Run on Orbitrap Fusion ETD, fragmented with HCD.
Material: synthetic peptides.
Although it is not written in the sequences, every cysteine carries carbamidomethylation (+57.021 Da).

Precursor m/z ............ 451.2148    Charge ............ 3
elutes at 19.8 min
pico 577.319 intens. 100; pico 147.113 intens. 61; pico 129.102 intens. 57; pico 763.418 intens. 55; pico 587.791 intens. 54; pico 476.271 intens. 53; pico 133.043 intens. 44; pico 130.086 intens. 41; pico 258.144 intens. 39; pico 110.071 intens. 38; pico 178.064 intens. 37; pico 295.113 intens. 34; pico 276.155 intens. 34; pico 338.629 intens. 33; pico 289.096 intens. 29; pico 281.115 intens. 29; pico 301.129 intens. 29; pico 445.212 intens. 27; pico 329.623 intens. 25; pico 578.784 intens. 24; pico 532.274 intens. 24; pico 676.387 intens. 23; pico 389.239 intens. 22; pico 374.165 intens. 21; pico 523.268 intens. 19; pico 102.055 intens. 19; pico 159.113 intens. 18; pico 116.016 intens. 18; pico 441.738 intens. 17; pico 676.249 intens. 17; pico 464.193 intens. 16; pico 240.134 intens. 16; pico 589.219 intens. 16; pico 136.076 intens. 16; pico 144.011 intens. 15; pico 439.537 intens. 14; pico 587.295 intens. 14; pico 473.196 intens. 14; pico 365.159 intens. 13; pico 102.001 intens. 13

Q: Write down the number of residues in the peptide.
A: 11 residues in total.

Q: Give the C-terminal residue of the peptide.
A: Lysine, i.e. K.

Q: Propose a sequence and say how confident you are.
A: CQYHSVTSLEK
Conf.: almost certain, 99%
Could also be: none

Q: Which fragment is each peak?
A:
102.06  immonium E
110.07  immonium H
129.10  y1-H2O
130.09  y1-NH3
133.04  a1
136.08  immonium Y
147.11  y1
258.14  y2-H2O
276.16  y2
289.10  b2
295.11  b4 2+
301.13  int. YH
329.62  b5-H2O 2+
338.63  b5 2+
389.24  y3
441.74  y8-H2O 2+
445.21  precursor-H2O 3+
473.20  b8-H2O 2+
476.27  y4
523.27  y9-H2O 2+
532.27  y9 2+
577.32  y5
587.30  y10-H2O 2+
587.79  y10-NH3 2+
589.22  b4
676.25  b5
676.39  y6
763.42  y7

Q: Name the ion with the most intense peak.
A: m/z 577.319: y5, the last 5 residues (TSLEK), charge 1+.

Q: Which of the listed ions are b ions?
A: b2, b4 and b5.

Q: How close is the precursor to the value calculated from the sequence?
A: Theoretical m/z 451.2152; mass error -0.9 ppm.